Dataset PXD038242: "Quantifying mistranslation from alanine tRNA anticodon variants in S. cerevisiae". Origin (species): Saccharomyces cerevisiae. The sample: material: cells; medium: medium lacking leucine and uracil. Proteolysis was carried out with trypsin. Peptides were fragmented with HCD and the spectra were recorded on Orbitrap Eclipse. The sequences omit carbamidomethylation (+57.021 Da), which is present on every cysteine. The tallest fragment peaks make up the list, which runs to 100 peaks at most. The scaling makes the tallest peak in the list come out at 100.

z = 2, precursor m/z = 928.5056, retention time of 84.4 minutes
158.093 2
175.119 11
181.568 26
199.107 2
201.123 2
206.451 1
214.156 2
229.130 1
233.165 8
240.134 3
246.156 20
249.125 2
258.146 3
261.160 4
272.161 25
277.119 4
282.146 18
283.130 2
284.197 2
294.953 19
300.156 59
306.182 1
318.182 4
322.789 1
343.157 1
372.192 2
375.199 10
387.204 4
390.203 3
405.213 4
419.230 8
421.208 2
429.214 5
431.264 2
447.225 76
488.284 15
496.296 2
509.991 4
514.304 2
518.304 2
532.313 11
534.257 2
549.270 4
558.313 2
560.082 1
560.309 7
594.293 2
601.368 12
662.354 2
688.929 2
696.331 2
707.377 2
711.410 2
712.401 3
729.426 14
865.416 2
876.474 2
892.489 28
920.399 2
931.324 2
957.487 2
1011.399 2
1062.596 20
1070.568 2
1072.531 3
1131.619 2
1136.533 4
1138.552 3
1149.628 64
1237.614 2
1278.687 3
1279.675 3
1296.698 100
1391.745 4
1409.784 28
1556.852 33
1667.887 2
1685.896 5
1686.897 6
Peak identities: 1296.698 -> y10, 447.225 -> b3, 1149.628 -> y9, 300.156 -> b2, 1556.852 -> y12, 892.489 -> y7, 1409.784 -> y11, 272.161 -> a2, 246.156 -> y2, 1062.596 -> y8, 282.146 -> b2-H2O, 488.284 -> y4, 729.426 -> y6, 601.368 -> y5, 532.313 -> a4, 175.119 -> y1, 375.199 -> y3, 233.165 -> internal FI-CO, 419.230 -> a3, 560.309 -> b4, 1686.897 -> y13 isotope, 429.214 -> b3-H2O, 1685.896 -> y13, 387.204 -> internal FSK(ac)-H2O, 549.270 -> internal SK(ac)YQ, 277.119 -> internal EF, 405.213 -> internal FSK(ac), 261.160 -> internal FI, 258.146 -> internal SK(ac), 240.134 -> internal SK(ac)-H2O, 1279.675 -> y10-NH3, 390.203 -> internal EFI, 1278.687 -> y10-H2O, 712.401 -> y6-NH3, 707.377 -> b5, 1667.887 -> y13-H2O, 711.410 -> y6-H2O, 283.130 -> b2-NH3, 249.125 -> internal EF-CO, 421.208 -> internal SK(ac)Y, 1131.619 -> y9-H2O, 372.192 -> internal EFI-H2O, 158.093 -> y1-NH3, 229.130 -> y2-NH3
Candidate: K(ac)EFIFSK(ac)YQILEAR [fairly confident, 90%]
Mods: acetylation on K1 and acetylation on K7
Calculated monoisotopic mass: 1854.9880 Da
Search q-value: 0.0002
Protein match: Multifunctional tryptophan biosynthesis protein (TRP3, P00937)
Order taken from the database: none